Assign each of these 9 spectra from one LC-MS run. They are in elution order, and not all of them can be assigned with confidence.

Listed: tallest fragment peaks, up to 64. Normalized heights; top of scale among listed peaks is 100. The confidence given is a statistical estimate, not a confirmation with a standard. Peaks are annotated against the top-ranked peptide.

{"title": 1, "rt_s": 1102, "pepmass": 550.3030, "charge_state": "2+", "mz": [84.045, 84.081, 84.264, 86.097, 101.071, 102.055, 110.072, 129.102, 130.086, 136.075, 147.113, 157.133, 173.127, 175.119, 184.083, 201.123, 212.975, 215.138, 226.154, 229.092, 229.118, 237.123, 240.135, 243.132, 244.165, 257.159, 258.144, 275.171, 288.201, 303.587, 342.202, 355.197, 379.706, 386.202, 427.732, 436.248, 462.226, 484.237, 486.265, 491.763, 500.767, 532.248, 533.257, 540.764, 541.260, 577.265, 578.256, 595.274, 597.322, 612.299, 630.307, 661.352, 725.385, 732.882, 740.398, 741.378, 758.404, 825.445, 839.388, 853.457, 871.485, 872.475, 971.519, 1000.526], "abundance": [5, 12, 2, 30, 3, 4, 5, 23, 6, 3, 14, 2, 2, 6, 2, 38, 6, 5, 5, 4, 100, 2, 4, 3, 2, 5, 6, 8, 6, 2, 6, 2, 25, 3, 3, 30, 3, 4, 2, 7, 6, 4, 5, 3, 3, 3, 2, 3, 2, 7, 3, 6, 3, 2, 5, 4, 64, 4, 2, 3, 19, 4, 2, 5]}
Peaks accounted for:
Imm-E-18	84.045
Imm-K-17	84.081
Imm-L/I	86.097
Imm-Q	101.071
Imm-E	102.055
y1-18	129.102
y1-17	130.086
y1	147.113
a2	201.123
internal EL-28	215.138
internal PK	226.154
b2	229.118
internal EL	243.132
y2-18	257.159
y2-17	258.144
y2	275.171
b3	342.202
internal PKE	355.197
y6^2+	379.706
y3-18	386.202
y7-17^2+	427.732
y7^2+	436.248
internal PKEE	484.237
y8-18^2+	491.763
y8^2+	500.767
y4	533.257
internal PKEEQ	612.299
y5	661.352
y6-18	740.398
y6-17	741.378
y6	758.404
y7	871.485
y8	1000.526
Peptide candidates:
1. VELPKEEQK (prob. 0.99)

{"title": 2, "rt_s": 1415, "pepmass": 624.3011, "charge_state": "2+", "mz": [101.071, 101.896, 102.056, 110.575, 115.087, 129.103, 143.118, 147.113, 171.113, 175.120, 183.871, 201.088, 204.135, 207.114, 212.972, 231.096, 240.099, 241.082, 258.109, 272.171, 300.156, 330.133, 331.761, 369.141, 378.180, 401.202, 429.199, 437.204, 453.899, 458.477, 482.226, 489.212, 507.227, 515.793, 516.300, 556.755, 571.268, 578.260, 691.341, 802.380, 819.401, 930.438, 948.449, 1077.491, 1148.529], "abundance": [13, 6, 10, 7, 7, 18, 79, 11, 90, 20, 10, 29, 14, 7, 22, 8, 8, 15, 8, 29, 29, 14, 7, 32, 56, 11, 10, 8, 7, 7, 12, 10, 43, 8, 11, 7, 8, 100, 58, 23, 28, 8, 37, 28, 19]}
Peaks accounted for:
Imm-Q	101.071
Imm-E	102.056
y1-18	129.103
a2	143.118
y1	147.113
b2	171.113
internal AE	201.088
y2	204.135
internal EQ-18	240.099
internal EQ	258.109
b3	300.156
internal AEE	330.133
y3	378.180
y7-18^2+	401.202
b4	429.199
y4-18	489.212
y4	507.227
y5	578.260
y6	691.341
y7-17	802.380
y7	819.401
y8-18	930.438
y8	948.449
y9	1077.491
y10	1148.529
Peptide candidates:
1. VAEEQLAEC[Propionamide]GK (prob. 0.99)

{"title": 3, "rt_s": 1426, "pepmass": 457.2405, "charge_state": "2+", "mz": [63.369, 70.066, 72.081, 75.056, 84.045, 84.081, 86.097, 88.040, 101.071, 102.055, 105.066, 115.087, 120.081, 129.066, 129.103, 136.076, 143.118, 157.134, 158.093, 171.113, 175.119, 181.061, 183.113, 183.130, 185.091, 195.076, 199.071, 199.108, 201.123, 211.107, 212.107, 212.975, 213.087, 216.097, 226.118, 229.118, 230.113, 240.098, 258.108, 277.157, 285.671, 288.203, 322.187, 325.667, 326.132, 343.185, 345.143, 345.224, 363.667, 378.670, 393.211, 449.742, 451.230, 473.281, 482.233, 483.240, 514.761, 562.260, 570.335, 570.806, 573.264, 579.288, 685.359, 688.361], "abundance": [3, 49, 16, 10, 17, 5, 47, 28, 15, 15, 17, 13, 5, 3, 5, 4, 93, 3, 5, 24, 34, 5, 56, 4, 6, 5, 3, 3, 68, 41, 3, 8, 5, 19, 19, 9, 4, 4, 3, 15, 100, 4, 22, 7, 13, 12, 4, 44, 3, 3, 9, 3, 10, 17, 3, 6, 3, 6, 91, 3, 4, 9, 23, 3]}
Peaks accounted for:
Imm-P	70.066
Imm-V	72.081
Imm-E-18	84.045
Imm-L/I	86.097
Imm-D	88.040
Imm-Q	101.071
a1	102.055
internal GL-28	143.118
y1-17	158.093
internal GL	171.113
y1	175.119
internal DP-28	185.091
a2	201.123
b2-18	211.107
internal DP	213.087
internal PQ	226.118
b2	229.118
y5-17^2+	277.157
y5^2+	285.671
y2	288.203
b3-18	326.132
y6^2+	343.185
y3	345.224
y4	473.281
y5	570.335
y6	685.359
Peptide candidates:
1. EVDPQGLR (prob. 0.99)

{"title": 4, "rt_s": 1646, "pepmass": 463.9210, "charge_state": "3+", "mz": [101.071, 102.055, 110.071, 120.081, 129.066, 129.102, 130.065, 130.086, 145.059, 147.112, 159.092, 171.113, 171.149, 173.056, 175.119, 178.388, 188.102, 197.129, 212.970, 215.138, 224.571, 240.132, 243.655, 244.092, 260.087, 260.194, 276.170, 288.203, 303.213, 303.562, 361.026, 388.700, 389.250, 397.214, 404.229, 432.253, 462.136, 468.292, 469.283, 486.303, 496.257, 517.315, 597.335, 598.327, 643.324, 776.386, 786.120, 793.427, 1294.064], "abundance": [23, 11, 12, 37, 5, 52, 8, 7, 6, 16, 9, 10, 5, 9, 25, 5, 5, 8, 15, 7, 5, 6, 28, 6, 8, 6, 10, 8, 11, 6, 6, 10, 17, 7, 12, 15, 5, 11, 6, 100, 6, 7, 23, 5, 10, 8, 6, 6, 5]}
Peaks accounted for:
Imm-Q	101.071
Imm-F	120.081
internal SG	145.059
internal GD	173.056
y1	175.119
internal TI-18	197.129
internal TI	215.138
y4^2+	243.655
internal DQ	244.092
internal SGD	260.087
b2	276.170
y2	288.203
b7^2+	388.700
y3	389.250
b3	404.229
y4-18	468.292
y4	486.303
b4	517.315
y5-17	597.335
b7	776.386
Peptide candidates:
1. FKQLSGDQPTIR (prob. 0.98)

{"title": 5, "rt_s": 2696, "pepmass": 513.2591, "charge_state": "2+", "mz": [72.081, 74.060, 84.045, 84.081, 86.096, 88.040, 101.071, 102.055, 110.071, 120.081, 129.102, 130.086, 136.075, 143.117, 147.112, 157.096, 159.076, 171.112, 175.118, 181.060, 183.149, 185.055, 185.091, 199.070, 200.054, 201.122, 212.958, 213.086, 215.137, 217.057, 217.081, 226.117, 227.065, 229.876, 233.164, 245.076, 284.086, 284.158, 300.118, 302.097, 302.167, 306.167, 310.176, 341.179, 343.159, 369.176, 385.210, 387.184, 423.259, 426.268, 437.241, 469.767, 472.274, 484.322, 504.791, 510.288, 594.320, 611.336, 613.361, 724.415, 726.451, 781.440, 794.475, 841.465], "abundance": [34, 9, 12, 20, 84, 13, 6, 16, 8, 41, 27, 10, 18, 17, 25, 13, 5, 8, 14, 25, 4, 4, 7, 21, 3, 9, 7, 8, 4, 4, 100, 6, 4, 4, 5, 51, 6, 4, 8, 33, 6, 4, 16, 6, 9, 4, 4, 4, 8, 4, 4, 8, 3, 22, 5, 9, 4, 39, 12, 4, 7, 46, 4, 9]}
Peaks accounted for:
Imm-T	74.060
Imm-E-18	84.045
Imm-K-17	84.081
Imm-L/I	86.096
a1	88.040
Imm-E	102.055
y1-18	129.102
y1-17	130.086
Imm-Y	136.075
internal GI-28	143.117
y1	147.112
internal GI	171.112
internal SL	201.122
internal IT	215.137
a2	217.081
b2-18	227.065
b2	245.076
b3-18	284.086
internal ITS-18	284.158
b3	302.097
internal ITS	302.167
y2	310.176
y3	423.259
y4	510.288
y5	611.336
y6	724.415
y7	781.440
Peptide candidates:
1. DEGITSLYK (prob. 0.99)
Looks chimeric with: SPDLEPVLR [z=2] - y1 175.118, b2 185.091, b3 300.118, y4 484.322, y5 613.361, y6 726.451

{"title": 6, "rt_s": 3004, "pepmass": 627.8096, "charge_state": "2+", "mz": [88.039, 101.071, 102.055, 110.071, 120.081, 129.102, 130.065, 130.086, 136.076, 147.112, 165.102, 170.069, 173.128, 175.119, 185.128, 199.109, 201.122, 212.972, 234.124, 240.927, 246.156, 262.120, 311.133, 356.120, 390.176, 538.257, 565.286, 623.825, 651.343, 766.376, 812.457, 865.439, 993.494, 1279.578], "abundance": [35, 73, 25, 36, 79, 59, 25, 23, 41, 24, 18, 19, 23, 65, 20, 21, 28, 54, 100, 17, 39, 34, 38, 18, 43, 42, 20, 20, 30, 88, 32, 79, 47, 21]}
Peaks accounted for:
Imm-D	88.039
Imm-Q	101.071
Imm-E	102.055
Imm-F	120.081
Imm-Y	136.076
y1	175.119
a2	234.124
y2	246.156
b2	262.120
b3	390.176
y4	538.257
y5	651.343
y6	766.376
y7	865.439
y8	993.494
Peptide candidates:
1. NFQVDIYEAR (prob. 0.99)

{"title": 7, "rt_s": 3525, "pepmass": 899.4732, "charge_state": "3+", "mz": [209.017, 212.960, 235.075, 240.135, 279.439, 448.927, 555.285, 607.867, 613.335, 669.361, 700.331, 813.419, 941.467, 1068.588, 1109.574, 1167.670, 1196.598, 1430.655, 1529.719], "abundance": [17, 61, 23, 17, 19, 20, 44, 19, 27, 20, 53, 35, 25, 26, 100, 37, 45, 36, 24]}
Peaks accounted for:
internal SM[Oxidation]	235.075
b2-18	240.135
y10^2+	555.285
y6	700.331
y7	813.419
y8	941.467
b11	1068.588
y10	1109.574
b12	1167.670
y11	1196.598
y13	1430.655
y14	1529.719
Peptide candidates:
1. EKIAALQSAGVVVSM[Oxidation]SPAQLGTTMYK (prob. 0.90)

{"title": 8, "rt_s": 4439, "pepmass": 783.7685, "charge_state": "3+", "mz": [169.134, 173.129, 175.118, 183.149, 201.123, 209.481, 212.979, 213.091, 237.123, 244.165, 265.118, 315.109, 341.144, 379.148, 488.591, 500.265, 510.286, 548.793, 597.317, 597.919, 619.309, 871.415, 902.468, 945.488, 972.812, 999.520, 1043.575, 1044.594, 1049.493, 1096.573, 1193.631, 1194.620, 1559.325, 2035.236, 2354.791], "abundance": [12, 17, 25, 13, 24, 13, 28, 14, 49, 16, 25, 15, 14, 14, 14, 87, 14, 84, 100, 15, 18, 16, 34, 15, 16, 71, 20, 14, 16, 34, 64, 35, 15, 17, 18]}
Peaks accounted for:
y1	175.118
y9^2+	500.265
internal PAILD	510.286
y10^2+	548.793
y11^2+	597.317
y5	619.309
y8	902.468
y9	999.520
b9	1043.575
y10	1096.573
y11	1193.631
Peptide candidates:
1. EKPAILDLYIPPPPSVPYSPR (prob. 0.90)

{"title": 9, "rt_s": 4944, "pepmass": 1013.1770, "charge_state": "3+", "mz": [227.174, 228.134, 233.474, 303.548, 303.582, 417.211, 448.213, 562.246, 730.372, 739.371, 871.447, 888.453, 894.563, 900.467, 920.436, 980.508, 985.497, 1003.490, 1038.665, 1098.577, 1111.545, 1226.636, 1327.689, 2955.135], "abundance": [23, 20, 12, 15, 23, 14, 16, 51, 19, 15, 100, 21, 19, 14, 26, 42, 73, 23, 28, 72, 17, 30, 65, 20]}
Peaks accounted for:
b2	227.174
internal LN	228.134
y4	562.246
b7	730.372
y7	871.447
y8	985.497
y9	1098.577
y10	1226.636
y11	1327.689
Peptide candidates:
1. LLMSDGLNTLSSFM[Oxidation]LATQLNPLVEEER (prob. 0.80)
2. LLM[Oxidation]SDGLNTLSSFMLATQLNPLVEEER (prob. 0.10)

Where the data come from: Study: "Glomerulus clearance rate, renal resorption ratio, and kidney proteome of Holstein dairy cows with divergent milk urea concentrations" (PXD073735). Taxon: Bos taurus. Sample details: strain: German Holstein; material: kidney cortex and medulla; medium: total mixed ration, 15% crude protein. Cleaved with trypsin. Instrument used: Q Exactive HF.